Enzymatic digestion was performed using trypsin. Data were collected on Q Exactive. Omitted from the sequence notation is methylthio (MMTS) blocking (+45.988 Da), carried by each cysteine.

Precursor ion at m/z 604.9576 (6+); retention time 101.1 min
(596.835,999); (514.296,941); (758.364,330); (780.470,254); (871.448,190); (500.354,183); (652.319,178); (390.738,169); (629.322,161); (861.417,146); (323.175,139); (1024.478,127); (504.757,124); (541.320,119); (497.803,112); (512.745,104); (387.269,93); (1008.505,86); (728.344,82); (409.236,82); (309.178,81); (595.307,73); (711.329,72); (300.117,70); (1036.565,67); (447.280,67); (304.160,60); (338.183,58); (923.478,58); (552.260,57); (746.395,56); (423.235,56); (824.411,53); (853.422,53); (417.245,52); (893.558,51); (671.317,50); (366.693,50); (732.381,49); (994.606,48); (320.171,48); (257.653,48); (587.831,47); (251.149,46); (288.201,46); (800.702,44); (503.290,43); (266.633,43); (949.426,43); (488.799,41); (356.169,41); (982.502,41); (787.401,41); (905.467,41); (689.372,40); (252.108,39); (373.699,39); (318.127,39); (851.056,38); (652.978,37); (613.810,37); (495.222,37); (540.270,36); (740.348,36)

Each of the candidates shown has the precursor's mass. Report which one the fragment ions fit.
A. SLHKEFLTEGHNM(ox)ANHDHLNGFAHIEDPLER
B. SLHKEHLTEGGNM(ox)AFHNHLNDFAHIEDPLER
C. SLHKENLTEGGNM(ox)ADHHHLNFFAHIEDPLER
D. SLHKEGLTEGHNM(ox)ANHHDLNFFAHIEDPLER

Answer: B
Matched b and y ion counts: 13 for A, 21 for B, 13 for C and 14 for D.

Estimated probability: 0.99
Assignments: 251.149 is internal-LH; 252.108 is internal-HN; 257.653 is y4++; 304.160 is y2; 320.171 is b3-H2O; 338.183 is b3; 356.169 is internal-AFH; 366.693 is b6++; 417.245 is y3; 423.235 is b7++; 504.757 is y8++; 514.296 is y4; 540.270 is y9++; 595.307 is b11++; 613.810 is y10++; 629.322 is y5; 652.319 is b12++; 652.978 is y16+++; 671.317 is y11++; 728.344 is y12++; 732.381 is b6; 740.348 is y6-H2O; 758.364 is y6; 853.422 is y14++; 871.448 is y7; 1008.505 is y8